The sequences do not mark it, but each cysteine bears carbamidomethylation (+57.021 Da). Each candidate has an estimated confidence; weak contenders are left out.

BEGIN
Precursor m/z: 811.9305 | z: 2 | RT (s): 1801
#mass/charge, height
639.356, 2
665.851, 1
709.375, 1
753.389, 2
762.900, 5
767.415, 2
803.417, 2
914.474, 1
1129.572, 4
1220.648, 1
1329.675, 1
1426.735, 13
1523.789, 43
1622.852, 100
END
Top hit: VPPSISQFQHVLDR
Confidence in the match: 99%
Modifications: none
Elemental formula: C73H115N21O21
Precursor error: -6.9 ppm
Backbone bonds with an ion: 8 of 13
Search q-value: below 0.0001
Source protein: 60S ribosomal protein L8 (PDIGIT_LOCUS3758, A0A9W4U784)
Residues whose order the peaks leave open: S4-I5, S6-Q7, H10-V11, L12-R14
Ions assigned:
- 1622.85: precursor
- 1523.79: y_13
- 1426.74: y_12
- 1129.57: y_9
- 767.42: y_6
- 639.36: y_5
- 753.39: y_13-H2O^2
- 803.42: precursor-NH3^2
- 1220.65: b_11
- 914.47: y_7
- 709.38: b_7
- 1329.68: y_11

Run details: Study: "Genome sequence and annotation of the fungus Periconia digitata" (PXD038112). Species sampled: Periconia digitata. Sample details: strain: Y3 (CNCM I-4278); material: mycelium. Peptides were produced with trypsin as the protease. Instrument: timsTOF Pro.